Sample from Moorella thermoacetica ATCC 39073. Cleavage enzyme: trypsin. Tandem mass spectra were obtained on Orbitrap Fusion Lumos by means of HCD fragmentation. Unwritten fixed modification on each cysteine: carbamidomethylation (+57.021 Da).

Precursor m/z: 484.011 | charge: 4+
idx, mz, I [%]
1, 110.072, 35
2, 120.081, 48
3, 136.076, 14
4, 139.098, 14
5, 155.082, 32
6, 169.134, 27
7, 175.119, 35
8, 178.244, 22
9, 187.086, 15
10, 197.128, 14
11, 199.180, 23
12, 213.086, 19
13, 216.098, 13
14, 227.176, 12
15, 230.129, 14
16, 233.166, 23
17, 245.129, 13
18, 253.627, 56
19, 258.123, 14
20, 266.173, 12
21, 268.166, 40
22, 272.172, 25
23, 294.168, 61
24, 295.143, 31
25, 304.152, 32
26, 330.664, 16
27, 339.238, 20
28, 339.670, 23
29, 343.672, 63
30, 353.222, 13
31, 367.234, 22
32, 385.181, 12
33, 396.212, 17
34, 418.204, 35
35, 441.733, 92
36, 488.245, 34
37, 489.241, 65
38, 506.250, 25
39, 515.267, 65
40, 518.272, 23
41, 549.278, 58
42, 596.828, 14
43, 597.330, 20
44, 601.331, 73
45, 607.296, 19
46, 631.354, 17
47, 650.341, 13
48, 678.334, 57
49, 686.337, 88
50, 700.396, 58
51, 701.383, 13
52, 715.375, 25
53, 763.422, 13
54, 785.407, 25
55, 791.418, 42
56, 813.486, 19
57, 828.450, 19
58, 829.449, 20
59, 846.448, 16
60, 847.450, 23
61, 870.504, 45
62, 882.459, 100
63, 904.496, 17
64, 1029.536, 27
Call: RHPDTALIFPVHYNPR
Match confidence: 0.99
Other candidates: nothing close
Backbone bonds with an ion: 12 of 15
Precursor neutral mass: 1932.015 Da
Stretches of unproven order: R1-H2, P3-D4, Y13-N14
Fragment ions: 175.119 is y1+, 272.172 is y2+, 549.278 is y4+, 686.337 is y5+, 343.672 is y5++, 785.407 is y6+, 882.459 is y7+, 441.733 is y7++, 1029.536 is y8+, 515.267 is y8++, 294.168 is b2+, 506.250 is b4+, 253.627 is b4++, 607.296 is b5+, 304.152 is b5++, 678.334 is b6+, 339.670 is b6++, 791.418 is b7+, 396.212 is b7++, 904.496 is b8+, 295.143 is b5-H2O++, 330.664 is b6-H2O++, 266.173 is a2+, 650.341 is a6+, 763.422 is a7+, 169.134 is internal PV-CO, 197.128 is internal PV, 199.180 is internal LI-CO, 213.086 is internal PD, 227.176 is internal LI, 245.129 is internal FP, 110.072 is immonium H, 120.081 is immonium F, 136.076 is immonium Y